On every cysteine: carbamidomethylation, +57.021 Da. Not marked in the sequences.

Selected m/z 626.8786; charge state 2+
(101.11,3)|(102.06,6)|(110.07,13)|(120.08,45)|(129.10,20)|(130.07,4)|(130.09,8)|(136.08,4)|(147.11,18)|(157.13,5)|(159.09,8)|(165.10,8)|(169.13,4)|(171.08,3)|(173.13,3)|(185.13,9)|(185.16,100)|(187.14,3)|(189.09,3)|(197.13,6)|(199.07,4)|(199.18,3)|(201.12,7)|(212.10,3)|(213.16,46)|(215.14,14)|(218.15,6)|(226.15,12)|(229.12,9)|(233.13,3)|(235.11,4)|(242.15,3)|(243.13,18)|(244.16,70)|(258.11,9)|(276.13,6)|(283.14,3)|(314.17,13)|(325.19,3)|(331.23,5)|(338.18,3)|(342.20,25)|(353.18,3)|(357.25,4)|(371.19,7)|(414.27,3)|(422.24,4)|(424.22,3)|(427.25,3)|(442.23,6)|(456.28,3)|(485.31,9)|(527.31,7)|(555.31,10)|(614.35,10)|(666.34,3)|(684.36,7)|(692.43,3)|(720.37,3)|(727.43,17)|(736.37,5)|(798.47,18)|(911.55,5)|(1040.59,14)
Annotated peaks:
185.16  a2
244.16  y2
213.16  b2
342.20  b3
129.10  y1-H2O
147.11  y1
243.13  int(EL)
798.47  y8
727.43  y7
215.14  int(EL-CO)
1040.59  y10
314.17  int(ELA)
226.15  y2-H2O
614.35  y6
485.31  y5
258.11  int(EAG)
229.12  int(VE)
185.13  int(LA)
130.09  y1-NH3
371.19  int(LEAG)
201.12  int(VE-CO)
102.06  E immonium
911.55  y9
157.13  int(LA-CO)
357.25  y3
427.25  int(ELAL)
242.15  int(AGI)
456.28  y9 2+
101.11  K immonium
414.27  y4
Proposed peptide: LVELALEAGIPK
Chance of being right: 0.99
Formula: C58H101N13O17; Theoretical neutral mass: 1251.7438 Da; Cleavages seen: 10 of 11; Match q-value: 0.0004; Observed mass: 1251.743 Da

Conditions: The sample was digested using trypsin. Spectra from Q Exactive. The peak lists were processed by MaxQuant, which moves fragments of known charge to their 1+ m/z.